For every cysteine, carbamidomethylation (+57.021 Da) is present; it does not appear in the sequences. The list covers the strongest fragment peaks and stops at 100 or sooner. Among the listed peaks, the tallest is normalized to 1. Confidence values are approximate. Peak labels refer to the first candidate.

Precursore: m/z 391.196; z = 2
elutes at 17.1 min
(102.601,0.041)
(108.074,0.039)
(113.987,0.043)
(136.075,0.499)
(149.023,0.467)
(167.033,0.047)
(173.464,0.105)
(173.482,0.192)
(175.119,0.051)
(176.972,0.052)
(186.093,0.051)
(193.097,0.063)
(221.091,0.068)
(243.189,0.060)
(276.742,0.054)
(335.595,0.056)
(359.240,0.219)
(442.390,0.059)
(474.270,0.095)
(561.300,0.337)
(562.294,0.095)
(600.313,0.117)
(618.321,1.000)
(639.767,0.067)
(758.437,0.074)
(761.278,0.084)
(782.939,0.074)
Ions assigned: {"175.119": "y1 +R", "359.240": "y3 +AL", "474.270": "y4 +D", "561.300": "y5 +S", "618.321": "y6 +G", "221.091": "b2 +YG", "600.313": "y6-H2O", "193.097": "a2", "136.075": "imm Y"}
Candidate: YGSDALR (confidence 99%)
PTMs: none
Chemical formula: C33H52N10O12
Share of listed intensity explained: 60%
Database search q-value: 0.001
Source protein: Isoleucine--tRNA ligase, cytoplasmic (irs1, B6K4I4)
Order taken from the database: A5-L6

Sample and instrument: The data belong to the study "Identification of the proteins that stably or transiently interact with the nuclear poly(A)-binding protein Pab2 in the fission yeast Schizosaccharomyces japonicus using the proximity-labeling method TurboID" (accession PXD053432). Sample species: Schizosaccharomyces japonicus. Cells lysed in RIPA buffer; biotinylated proteins captured on streptavidin beads, trypsin-digested, desalted on SOLAµ plates; label-free nanoLC-MS/MS (Easy-nLC 1200, 60-min C18 gradient) on Orbitrap Fusion; MaxQuant search. Recorded for this sample: material: vegetative cells; genotype: parental strain (untagged); treatment: no bait (parental control); extract: streptavidin enrichment of biotinylated proteins. enzyme=trypsin. MS instrument: Orbitrap Fusion | fragmentation: HCD.